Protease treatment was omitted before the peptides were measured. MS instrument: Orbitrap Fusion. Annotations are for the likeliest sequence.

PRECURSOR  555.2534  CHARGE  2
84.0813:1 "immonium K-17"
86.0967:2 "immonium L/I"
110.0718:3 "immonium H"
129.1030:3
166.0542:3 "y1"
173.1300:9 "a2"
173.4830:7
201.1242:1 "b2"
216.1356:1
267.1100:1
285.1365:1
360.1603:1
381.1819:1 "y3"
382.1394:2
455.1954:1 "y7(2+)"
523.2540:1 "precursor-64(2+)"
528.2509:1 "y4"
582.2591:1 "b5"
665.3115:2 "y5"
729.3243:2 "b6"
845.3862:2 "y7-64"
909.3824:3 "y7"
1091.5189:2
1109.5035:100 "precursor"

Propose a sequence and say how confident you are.
SLDEHFSKM[+15.9949]
Probability: 99%

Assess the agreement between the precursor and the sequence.
Compared with the calculated m/z (555.2502), the error amounts to +5.7 ppm.